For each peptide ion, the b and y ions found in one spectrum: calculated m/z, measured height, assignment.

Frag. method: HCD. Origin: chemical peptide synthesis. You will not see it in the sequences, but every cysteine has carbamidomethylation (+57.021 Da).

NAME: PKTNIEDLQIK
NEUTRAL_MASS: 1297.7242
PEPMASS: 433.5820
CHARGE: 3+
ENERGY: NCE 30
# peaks
[911.483 3] <b8+>
[798.399 12] <b7+>
[745.409 74] <y6+>
[616.366 100] <y5+>
[554.330 18] <b5+>
[537.295 59] <y9++>
[501.340 32] <y4+>
[441.246 35] <b4+>
[399.703 12] <b7++>
[388.255 18] <y3+>
[342.190 3] <b6++>
[327.203 6] <b3+>
[277.668 6] <b5++>
[260.197 47] <y2+>
[226.155 24] <b2+>
[147.113 26] <y1+>

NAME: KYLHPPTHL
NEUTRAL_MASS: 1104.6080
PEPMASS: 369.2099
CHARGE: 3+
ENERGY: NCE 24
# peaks
[837.462 3] <b7+>
[701.373 4] <y6+>
[639.361 1] <b5+>
[564.314 64] <y5+>
[542.309 30] <b4+>
[489.264 36] <y8++>
[487.764 12] <b8++>
[467.261 25] <y4+>
[419.235 1] <b7++>
[407.732 6] <y7++>
[370.208 2] <y3+>
[368.711 80] <b6++>
[351.190 16] <y6++>
[282.661 100] <y5++>
[271.658 12] <b4++>
[269.161 7] <y2+>
[132.102 19] <y1+>

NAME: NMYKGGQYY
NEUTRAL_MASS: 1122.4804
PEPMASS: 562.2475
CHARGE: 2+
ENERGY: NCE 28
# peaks
[1009.445 6] <y8+>
[942.414 24] <b8+>
[878.404 100] <y7+>
[779.350 48] <b7+>
[715.341 29] <y6+>
[651.292 5] <b6+>
[594.270 2] <b5+>
[587.246 3] <y5+>
[505.226 2] <y8++>
[471.711 2] <b8++>
[409.154 18] <b3+>
[390.179 4] <b7++>
[345.145 42] <y2+>
[246.091 32] <b2+>
[182.081 83] <y1+>

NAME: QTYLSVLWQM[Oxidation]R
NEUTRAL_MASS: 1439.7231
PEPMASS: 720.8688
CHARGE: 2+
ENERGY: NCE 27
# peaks
[1312.672 5] <y10+>
[1211.624 41] <y9+>
[1048.561 36] <y8+>
[935.477 100] <y7+>
[848.445 36] <y6+>
[805.445 3] <b7+>
[749.376 77] <y5+>
[692.361 3] <b6+>
[636.292 65] <y4+>
[606.316 3] <y9++>
[593.293 4] <b5+>
[524.784 3] <y8++>
[506.261 9] <b4+>
[450.213 26] <y3+>
[393.177 20] <b3+>
[322.154 9] <y2+>
[230.114 30] <b2+>
[175.119 5] <y1+>

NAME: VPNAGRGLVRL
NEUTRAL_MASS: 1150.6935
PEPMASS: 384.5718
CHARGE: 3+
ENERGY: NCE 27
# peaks
[526.820 100] <y10++>
[478.293 48] <y9++>
[421.272 11] <y8++>
[385.753 2] <y7++>
[197.128 1] <b2+>

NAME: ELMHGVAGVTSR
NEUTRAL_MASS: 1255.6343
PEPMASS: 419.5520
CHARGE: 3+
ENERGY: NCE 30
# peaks
[883.474 1] <y9+>
[795.382 6] <b8+>
[746.416 11] <y8+>
[738.360 2] <b7+>
[689.394 1] <y7+>
[667.323 4] <b6+>
[590.326 26] <y6+>
[568.255 6] <b5+>
[519.289 55] <y5+>
[507.761 1] <y10++>
[462.267 16] <y4+>
[442.241 8] <y9++>
[363.199 100] <y3+>
[262.151 19] <y2+>
[231.637 3] <y4++>
[182.103 4] <y3++>
[175.119 16] <y1+>

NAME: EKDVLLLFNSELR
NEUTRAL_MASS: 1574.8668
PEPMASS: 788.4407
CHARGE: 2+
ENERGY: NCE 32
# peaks
[1318.737 47] <y11+>
[1203.710 25] <y10+>
[1104.641 76] <y9+>
[991.557 100] <y8+>
[878.473 94] <y7+>
[811.492 4] <b7+>
[765.389 75] <y6+>
[723.919 4] <y12++>
[698.408 8] <b6+>
[618.321 23] <y5+>
[585.324 11] <b5+>
[504.278 8] <y4+>
[472.240 13] <b4+>
[417.246 2] <y3+>
[373.172 22] <b3+>
[288.203 10] <y2+>
[258.145 11] <b2+>
[175.119 16] <y1+>

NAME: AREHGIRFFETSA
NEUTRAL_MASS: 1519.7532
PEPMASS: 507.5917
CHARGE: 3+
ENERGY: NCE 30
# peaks
[970.499 7] <y8+>
[967.522 12] <b8+>
[857.415 15] <y7+>
[820.454 35] <b7+>
[725.365 2] <y12++>
[716.360 31] <b12++>
[672.844 57] <b11++>
[664.353 57] <b6+>
[622.320 100] <b10++>
[557.799 15] <b9++>
[551.268 9] <b5+>
[494.247 9] <b4+>
[484.265 51] <b8++>
[410.730 13] <b7++>
[407.177 3] <y4+>
[357.188 9] <b3+>
[332.680 9] <b6++>
[278.135 4] <y3+>
[276.138 2] <b5++>
[247.627 4] <b4++>
[228.146 13] <b2+>
[177.087 86] <y2+>
[90.055 30] <y1+>

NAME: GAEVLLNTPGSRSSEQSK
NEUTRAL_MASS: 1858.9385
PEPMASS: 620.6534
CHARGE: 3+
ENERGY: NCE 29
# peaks
[1277.608 3] <y12+>
[1163.565 2] <y11+>
[1062.517 17] <y10+>
[965.465 1] <y9+>
[866.447 9] <y16++>
[857.424 3] <b17++>
[821.411 2] <y7+>
[813.908 4] <b16++>
[801.926 32] <y15++>
[752.392 96] <y14++>
[695.850 100] <y13++>
[639.308 63] <y12++>
[583.345 3] <b6+>
[582.286 18] <y11++>
[578.278 1] <y5+>
[531.762 30] <y10++>
[470.261 11] <b5+>
[362.203 2] <y3+>
[357.177 23] <b4+>
[258.108 40] <b3+>
[234.145 5] <y2+>
[147.113 4] <y1+>
[129.066 23] <b2+>